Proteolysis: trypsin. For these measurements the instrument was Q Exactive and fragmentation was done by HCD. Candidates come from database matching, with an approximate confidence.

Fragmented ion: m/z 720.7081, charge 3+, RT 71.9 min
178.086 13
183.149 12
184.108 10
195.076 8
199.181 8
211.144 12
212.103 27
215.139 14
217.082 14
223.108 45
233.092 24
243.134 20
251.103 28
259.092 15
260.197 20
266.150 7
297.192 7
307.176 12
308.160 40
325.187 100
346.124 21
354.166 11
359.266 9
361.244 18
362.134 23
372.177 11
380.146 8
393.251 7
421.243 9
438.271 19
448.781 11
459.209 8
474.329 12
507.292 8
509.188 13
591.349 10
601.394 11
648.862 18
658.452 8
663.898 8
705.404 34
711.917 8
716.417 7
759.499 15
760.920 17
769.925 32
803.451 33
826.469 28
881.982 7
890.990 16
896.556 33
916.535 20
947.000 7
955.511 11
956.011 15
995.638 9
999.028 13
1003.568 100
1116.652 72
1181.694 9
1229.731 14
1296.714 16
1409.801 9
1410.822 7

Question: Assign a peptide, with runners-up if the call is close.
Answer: YSEELELDDAVHTAILTLK, 0.99

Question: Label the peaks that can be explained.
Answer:
* 260.197 = y2+
* 361.244 = y3+
* 474.329 = y4+
* 658.452 = y6+
* 759.499 = y7+
* 896.556 = y8+
* 448.781 = y8++
* 1181.694 = y11+
* 591.349 = y11++
* 1296.714 = y12+
* 648.862 = y12++
* 1409.801 = y13+
* 705.404 = y13++
* 769.925 = y14++
* 826.469 = y15++
* 890.990 = y16++
* 955.511 = y17++
* 999.028 = y18++
* 251.103 = b2+
* 380.146 = b3+
* 509.188 = b4+
* 760.920 = y14-H2O++
* 881.982 = y16-H2O++
* 947.000 = y17-NH3++
* 233.092 = b2-H2O+
* 362.134 = b3-H2O+
* 223.108 = a2+
* 215.139 = internal LT
* 217.082 = internal SE
* 243.134 = internal EL
* 259.092 = internal EE
* 346.124 = internal SEE
* 354.166 = internal EEL-H2O
* 372.177 = internal EEL
* 459.209 = internal SEEL
* 956.011 = y17++ 13C
Another precursor seems to contribute: NPIISISDLEVLK (2+), giving b2+ 212.103, b3+ 325.187, y3+ 359.266, b4+ 438.271, y5+ 601.394, y6+ 716.417, y7+ 803.451, y8+ 916.535, y9+ 1003.568, y10+ 1116.652, y11+ 1229.731